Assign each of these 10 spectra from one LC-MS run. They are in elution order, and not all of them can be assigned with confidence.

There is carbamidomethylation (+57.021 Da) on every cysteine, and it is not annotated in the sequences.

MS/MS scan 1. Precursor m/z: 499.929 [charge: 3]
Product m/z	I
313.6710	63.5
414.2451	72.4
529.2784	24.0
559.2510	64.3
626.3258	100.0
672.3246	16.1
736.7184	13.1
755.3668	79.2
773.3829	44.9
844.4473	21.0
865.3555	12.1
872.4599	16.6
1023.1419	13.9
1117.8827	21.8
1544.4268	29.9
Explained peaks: 626.33 y6, 755.37 b7-18, 414.25 y4, 559.25 b5, 313.67 y6^2+, 773.38 b7, 529.28 y5, 872.46 b8, 672.32 b6
Candidate: RAESDITVPDAPAR
Est. probability: 90%
Chemical formula: C62H104N20O23; Calculated monoisotopic mass: 1496.7583 Da; Backbone bonds with an ion: 6 of 13

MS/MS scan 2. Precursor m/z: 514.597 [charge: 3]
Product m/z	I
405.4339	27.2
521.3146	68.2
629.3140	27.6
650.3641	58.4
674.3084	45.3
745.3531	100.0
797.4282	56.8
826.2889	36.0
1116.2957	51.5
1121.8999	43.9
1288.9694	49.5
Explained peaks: 745.35 b7, 521.31 y4, 650.36 y5, 797.43 y6, 674.31 b6
Candidate: TRAESEAFEFAKR
Est. probability: 90%
Chemical formula: C67H104N20O22; Calculated monoisotopic mass: 1540.7634 Da; Backbone bonds with an ion: 4 of 12

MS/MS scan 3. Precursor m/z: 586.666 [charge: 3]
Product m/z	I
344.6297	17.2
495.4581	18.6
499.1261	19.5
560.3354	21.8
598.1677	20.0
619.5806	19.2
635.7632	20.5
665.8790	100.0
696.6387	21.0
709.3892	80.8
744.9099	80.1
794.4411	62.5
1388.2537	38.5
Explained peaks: 665.88 y12^2+, 709.39 y13^2+, 744.91 y14^2+, 794.44 y15^2+
Candidate: GLVASPDGTKVLETSRK
Est. probability: 90%
Chemical formula: C75H132N22O26; Calculated monoisotopic mass: 1756.9683 Da; Backbone bonds with an ion: 4 of 16

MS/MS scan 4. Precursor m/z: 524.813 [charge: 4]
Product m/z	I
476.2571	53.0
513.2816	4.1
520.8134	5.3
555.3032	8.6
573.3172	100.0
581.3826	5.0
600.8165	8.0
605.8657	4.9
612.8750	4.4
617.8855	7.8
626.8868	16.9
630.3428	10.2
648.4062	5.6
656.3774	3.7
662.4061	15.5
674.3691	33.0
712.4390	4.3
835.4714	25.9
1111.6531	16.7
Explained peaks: 573.32 y5, 674.37 y6, 626.89 b13^2+, 662.41 b14^2+, 617.89 b13-18^2+, 712.44 b7
Candidate: VIKEGGKVVALTGAVTPPGFR
Est. probability: 90%
Chemical formula: C96H162N26O26; Calculated monoisotopic mass: 2095.2154 Da; Backbone bonds with an ion: 5 of 20

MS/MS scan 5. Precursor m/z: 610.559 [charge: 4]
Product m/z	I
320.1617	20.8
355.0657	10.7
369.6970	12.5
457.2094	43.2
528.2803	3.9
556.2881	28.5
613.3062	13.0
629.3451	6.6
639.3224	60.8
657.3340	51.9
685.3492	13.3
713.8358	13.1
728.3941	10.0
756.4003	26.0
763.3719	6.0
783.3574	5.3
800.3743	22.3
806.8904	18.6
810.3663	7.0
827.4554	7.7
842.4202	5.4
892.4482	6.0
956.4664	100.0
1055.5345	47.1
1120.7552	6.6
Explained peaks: 956.47 y9, 639.32 b7-18, 657.33 b7, 1055.53 y10, 457.21 b5, 556.29 b6, 756.40 b8, 800.37 y7, 320.16 b7-18^2+, 806.89 y15^2+, 685.35 y6, 713.84 y13^2+, 369.70 b8-18^2+, 763.37 y14^2+, 842.42 y16^2+, 783.36 y7-17
Candidate: RGGADVTVASVENQVGVDACHGIK
Est. probability: 90%
Chemical formula: C100H167N33O36S; Calculated monoisotopic mass: 2438.1972 Da; Backbone bonds with an ion: 11 of 23

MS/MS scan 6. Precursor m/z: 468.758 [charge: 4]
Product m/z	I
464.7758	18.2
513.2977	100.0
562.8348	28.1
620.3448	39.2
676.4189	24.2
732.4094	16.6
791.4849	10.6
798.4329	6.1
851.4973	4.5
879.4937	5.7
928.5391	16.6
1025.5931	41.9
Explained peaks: 513.30 y8^2+, 1025.59 y8, 620.34 y10^2+, 562.83 y9^2+, 464.78 y7^2+, 732.41 y12-18^2+, 928.54 y7, 791.48 y6, 798.43 y13^2+
Candidate: LYNEIDVPHDRLLFK
Est. probability: 90%
Chemical formula: C87H134N22O24; Calculated monoisotopic mass: 1870.9941 Da; Backbone bonds with an ion: 6 of 14

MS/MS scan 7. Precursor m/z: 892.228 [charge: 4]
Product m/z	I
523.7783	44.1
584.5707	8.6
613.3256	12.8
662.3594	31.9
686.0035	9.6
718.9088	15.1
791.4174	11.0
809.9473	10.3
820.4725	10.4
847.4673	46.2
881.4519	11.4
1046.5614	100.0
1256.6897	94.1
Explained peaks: 1046.56 y10, 1256.69 y12, 847.47 b16^2+, 523.78 y10^2+, 662.36 b12^2+, 718.91 b13^2+, 820.47 y8, 809.95 b15-18^2+
Candidate: SAHLLKYPDAQVISLGIGDTTEPIPEVITSAMAK
Est. probability: 60%
Next best: anything else 40%

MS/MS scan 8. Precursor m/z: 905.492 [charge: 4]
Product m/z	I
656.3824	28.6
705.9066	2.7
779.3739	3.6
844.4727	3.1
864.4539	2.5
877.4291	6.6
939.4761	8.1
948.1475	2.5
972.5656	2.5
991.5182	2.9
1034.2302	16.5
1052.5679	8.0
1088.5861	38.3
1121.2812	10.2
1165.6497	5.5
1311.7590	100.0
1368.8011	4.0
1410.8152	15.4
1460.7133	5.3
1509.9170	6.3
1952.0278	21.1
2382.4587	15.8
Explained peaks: 1311.76 y11, 656.38 y11^2+, 1410.82 y12, 1121.28 y30^3+, 1509.92 y13, 844.47 y7, 705.91 y12^2+, 972.57 y8
Candidate: AWVYSDYGGVDVLKLESNIVVPEIKEDQVLIK
Est. probability: 60%
Next best: anything else 40%

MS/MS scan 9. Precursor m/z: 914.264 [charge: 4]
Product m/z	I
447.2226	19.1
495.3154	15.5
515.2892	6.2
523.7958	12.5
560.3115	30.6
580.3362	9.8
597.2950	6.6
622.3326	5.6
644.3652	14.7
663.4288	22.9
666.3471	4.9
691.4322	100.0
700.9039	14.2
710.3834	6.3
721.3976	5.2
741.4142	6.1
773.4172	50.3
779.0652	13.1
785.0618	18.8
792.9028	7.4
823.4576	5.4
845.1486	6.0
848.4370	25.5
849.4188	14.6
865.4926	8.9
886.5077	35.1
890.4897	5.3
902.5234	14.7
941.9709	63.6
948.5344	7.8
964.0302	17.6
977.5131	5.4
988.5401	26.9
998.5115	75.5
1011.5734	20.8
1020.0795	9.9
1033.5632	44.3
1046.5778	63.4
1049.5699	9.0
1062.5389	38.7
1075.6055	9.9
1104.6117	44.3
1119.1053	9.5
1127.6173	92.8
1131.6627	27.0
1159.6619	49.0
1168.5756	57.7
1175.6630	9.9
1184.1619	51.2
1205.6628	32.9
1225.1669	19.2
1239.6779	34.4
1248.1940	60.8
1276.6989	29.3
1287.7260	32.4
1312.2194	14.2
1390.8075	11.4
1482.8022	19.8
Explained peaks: 691.43 b7, 1127.62 y21^2+, 1046.58 b11, 1248.19 y23^2+, 1184.16 y22^2+, 773.42 y7, 1159.66 b12, 1033.56 y9, 1104.61 y10, 886.51 y8, 1239.68 y23-17^2+, 1205.66 y11, 1287.73 b13, 560.31 y5, 1276.70 y12, 1131.66 a12, 988.54 y28^3+, 1011.57 b20^2+, 447.22 y4, 495.32 b5, 644.37 b13^2+, 902.52 b9, 700.90 b14^2+, 523.80 b11^2+, 1020.08 y19^2+, 1075.61 b21^2+, 1175.66 y22-17^2+, 580.34 b12^2+, 1119.11 y21-17^2+, 515.29 b11-17^2+
Candidate: AGRPIPVPNSGIQISQLGHVKDLATAFLNVLGNEK
Est. probability: 99%
Chemical formula: C163H269N47O48; Calculated monoisotopic mass: 3653.0053 Da; Backbone bonds with an ion: 18 of 34

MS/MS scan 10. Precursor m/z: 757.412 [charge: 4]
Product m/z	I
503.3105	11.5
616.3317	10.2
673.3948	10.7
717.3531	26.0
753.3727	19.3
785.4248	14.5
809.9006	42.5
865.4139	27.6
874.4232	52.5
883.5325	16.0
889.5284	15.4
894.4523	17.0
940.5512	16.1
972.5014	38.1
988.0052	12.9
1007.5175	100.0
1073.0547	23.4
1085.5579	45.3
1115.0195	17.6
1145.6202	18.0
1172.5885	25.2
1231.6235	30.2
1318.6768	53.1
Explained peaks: 1318.68 y26-17^2+, 874.42 y17^2+, 1085.56 y10, 809.90 y16^2+, 865.41 y17-18^2+, 717.35 y14^2+, 1172.59 y11, 940.55 b9, 883.53 b8, 785.42 y23^3+, 673.39 b6
Candidate: LLFEVAPLGLLIENAGGFSSDGHKSVLDK
Est. probability: 90%
Chemical formula: C138H220N34O42; Calculated monoisotopic mass: 3025.6124 Da; Backbone bonds with an ion: 8 of 28

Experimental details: Derived from Arabidopsis thaliana. For digestion, trypsin was used. Instrument: Q Exactive.